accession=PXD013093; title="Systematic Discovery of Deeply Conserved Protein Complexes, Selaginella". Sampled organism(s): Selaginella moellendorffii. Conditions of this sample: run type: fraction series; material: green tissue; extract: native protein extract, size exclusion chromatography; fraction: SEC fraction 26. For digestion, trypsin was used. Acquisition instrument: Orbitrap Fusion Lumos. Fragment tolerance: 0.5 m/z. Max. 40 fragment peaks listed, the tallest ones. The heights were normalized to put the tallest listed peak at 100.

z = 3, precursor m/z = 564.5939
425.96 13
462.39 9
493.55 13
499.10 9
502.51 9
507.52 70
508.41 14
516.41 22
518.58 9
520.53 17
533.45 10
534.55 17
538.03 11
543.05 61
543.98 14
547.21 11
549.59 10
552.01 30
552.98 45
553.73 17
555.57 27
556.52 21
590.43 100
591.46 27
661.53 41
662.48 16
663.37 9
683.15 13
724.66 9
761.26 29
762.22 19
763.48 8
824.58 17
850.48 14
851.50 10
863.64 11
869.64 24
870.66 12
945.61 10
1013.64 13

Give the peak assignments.
462.39: y(4), 533.45: y(5), 590.43: y(6), 661.53: y(7), 824.58: y(8), 518.58: y(10) 2+, 724.66: y(13) 2+, 552.01: b(9) 2+, 425.96: b(7)-H2O 2+, 507.52: b(8)-H2O 2+, 543.05: b(9)-H2O 2+, 516.41: b(8) 2+ or y(5)-NH3, 591.46: y(6) isotope, 662.48: y(7) isotope

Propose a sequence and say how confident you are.
EDFHQPNYAGASIDK (confidence 0.99)

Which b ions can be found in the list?
b9.